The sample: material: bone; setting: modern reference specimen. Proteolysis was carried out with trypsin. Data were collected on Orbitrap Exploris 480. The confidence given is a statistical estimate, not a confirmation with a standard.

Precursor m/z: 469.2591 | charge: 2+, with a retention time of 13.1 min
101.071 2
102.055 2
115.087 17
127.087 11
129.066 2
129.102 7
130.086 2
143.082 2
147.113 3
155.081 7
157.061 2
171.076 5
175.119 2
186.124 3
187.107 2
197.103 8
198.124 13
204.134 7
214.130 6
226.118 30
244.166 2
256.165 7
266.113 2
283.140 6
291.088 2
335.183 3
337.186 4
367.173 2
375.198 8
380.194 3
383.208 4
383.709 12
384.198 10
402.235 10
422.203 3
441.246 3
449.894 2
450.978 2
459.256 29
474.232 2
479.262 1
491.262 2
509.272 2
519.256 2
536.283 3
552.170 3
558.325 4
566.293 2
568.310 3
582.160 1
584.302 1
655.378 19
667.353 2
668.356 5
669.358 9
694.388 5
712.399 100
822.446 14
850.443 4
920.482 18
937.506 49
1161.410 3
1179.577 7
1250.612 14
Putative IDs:
1) PQGPVGPTGK [secure]
PTMs: none
Mass error: +0.8 ppm
Intensity explained: 65%
Backbone bonds with an ion: 7 of 9
Cleavage: one end was not made by the enzyme
Fragment annotation: y1 = 147.11 | y2 = 204.13 | y4 = 402.24 | y5 = 459.26 | y6 = 558.33 | y7 = 655.38 | y8 = 712.40 | b2 = 226.12 | b3 = 283.14 | b4 = 380.19 | b5 = 479.26 | b6 = 536.28 | y1-H2O = 129.10 | y1-NH3 = 130.09 | y2-H2O = 186.12 | y2-NH3 = 187.11 | y5-H2O = 441.25 | y8-H2O = 694.39 | y9-H2O = 822.45 | b3-NH3 = 266.11 | b6-NH3 = 519.26 | a2 = 198.12 | precursor = 937.51 | int(GP-CO) = 127.09 | int(GP) = 155.08 | int(PVGPTG) = 509.27 | Q immonium = 101.07